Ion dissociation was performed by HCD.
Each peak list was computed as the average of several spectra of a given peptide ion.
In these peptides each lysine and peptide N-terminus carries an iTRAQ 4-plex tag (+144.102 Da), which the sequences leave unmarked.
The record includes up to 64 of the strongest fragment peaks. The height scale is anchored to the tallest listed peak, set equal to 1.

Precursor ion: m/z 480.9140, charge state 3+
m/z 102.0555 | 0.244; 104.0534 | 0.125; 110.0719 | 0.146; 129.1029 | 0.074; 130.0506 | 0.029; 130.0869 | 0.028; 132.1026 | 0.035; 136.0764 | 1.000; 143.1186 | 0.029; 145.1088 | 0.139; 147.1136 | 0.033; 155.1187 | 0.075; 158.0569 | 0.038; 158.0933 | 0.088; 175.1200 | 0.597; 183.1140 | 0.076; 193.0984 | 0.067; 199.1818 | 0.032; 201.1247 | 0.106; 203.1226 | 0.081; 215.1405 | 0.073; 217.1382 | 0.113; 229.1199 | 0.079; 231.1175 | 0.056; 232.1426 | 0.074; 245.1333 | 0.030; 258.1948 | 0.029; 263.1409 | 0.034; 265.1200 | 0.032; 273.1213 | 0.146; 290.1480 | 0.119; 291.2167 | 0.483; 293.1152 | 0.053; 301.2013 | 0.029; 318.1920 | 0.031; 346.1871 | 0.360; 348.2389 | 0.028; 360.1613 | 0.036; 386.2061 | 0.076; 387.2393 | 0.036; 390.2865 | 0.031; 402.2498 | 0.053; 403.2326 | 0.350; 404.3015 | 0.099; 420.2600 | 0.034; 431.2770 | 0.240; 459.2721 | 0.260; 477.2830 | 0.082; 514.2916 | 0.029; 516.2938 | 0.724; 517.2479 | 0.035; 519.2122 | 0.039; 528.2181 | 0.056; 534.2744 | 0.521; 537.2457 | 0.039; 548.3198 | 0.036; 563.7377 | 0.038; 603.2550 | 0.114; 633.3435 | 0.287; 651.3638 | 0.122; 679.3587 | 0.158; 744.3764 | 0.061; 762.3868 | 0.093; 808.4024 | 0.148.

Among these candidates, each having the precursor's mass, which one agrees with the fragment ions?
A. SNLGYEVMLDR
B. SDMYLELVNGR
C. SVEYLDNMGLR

A (SNLGYEVMLDR). b and y ions matched in the spectrum: 12 for A, 3 for B and 2 for C.

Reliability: very strong
Ions assigned: imm. Y = 136.0764, b4 = 516.2938, y1 = 175.1200, y4 = 534.2744, b2 = 346.1871, y3 = 403.2326, y5 = 633.3435, b3 = 459.2721, imm. E = 102.0555, a3 = 431.2770, b5 = 679.3587, b6 = 808.4024, y2-NH3 = 273.1213, intact tag = 145.1088, imm. M = 104.0534, a5 = 651.3638, y2 = 290.1480, internal ML-CO = 217.1382, internal EV-CO = 201.1247, y6 = 762.3868, y1-NH3 = 158.0933, internal VM-CO = 203.1226, internal EV = 229.1199, y3-NH3 = 386.2061, b1 = 232.1426, y6-H2O = 744.3764, internal VM = 231.1175, internal YE = 293.1152, internal EVM = 360.1613, y4-NH3 = 517.2479, internal YE-CO = 265.1200, a2 = 318.1920, internal ML = 245.1333